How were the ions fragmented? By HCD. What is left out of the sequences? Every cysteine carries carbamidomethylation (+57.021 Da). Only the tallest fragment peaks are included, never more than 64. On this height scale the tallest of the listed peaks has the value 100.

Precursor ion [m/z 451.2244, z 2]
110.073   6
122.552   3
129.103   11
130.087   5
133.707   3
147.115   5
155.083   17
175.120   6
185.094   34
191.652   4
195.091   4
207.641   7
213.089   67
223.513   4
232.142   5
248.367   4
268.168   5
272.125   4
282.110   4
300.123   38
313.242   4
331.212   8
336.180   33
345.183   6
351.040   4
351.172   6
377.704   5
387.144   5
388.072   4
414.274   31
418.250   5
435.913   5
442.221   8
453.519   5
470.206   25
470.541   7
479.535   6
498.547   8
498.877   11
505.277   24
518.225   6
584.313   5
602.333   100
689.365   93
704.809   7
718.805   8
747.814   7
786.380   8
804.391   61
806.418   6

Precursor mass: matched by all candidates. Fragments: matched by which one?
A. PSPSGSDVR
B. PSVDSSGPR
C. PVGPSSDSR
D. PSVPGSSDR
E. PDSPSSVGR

Candidate E: PDSPSSVGR.

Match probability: 99%
What each peak is: 175.120 -> y1; 232.142 -> y2; 331.212 -> y3; 505.277 -> y5; 602.333 -> y6; 689.365 -> y7; 345.183 -> y7²⁺; 804.391 -> y8; 213.089 -> b2; 300.123 -> b3; 336.180 -> y7-H2O²⁺; 786.380 -> y8-H2O; 282.110 -> b3-H2O; 185.094 -> a2; 272.125 -> a3; 442.221 -> precursor-H2O²⁺